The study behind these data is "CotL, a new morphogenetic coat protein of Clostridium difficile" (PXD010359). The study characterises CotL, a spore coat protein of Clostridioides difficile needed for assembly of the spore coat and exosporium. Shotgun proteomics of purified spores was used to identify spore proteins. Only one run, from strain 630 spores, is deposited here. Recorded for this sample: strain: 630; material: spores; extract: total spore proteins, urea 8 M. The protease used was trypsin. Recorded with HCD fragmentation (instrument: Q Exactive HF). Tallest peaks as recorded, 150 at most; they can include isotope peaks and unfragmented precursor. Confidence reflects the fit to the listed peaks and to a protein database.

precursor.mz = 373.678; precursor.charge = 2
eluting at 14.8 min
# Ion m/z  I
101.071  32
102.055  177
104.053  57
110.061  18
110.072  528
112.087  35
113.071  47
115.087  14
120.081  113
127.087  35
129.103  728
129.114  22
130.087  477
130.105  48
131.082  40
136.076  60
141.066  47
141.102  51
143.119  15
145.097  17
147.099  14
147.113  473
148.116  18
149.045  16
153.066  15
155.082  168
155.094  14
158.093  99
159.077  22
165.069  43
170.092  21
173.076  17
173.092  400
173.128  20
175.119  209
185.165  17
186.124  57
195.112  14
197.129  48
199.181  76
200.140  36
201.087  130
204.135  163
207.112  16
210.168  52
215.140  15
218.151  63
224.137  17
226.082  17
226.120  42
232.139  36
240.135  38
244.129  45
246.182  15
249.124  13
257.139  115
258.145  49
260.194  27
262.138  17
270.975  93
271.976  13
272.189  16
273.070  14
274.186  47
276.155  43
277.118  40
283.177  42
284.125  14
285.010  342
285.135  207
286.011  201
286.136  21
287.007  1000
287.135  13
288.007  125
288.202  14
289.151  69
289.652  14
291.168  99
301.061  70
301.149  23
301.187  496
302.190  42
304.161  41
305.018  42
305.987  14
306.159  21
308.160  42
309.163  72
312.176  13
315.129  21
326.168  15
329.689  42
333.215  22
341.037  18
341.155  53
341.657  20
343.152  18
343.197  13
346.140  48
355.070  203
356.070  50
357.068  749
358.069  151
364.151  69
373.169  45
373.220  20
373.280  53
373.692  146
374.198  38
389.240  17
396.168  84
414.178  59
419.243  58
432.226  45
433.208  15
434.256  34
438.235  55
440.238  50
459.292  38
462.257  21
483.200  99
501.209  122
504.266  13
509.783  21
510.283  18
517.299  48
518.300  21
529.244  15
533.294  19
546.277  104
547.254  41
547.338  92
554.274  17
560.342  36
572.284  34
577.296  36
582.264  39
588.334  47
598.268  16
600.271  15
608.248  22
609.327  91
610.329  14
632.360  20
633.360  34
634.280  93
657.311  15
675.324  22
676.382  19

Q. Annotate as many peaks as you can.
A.
m/z 147.11: y(1)
m/z 204.14: y(2)
m/z 301.19: y(3)
m/z 432.23: y(4)
m/z 546.28: y(5)
m/z 675.32: y(6)
m/z 201.09: b(2)
m/z 315.13: b(3)
m/z 129.10: y(1)-H2O
m/z 130.09: y(1)-NH3
m/z 186.12: y(2)-H2O
m/z 283.18: y(3)-H2O
m/z 529.24: y(5)-NH3
m/z 657.31: y(6)-H2O
m/z 173.09: a(2)
m/z 102.06: Imm-E
m/z 104.05: Imm-M
m/z 130.11: y(1)-H2O M+1
m/z 148.12: y(1) M+1
m/z 302.19: y(3) M+1

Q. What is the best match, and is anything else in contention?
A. AENMPGK
Est. probability: 99%

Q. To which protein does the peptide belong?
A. Small ribosomal subunit protein uS4 (rpsD, Q18CI6), residues 81 to 87.

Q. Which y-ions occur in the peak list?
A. y1, y2, y3, y4, y5 and y6.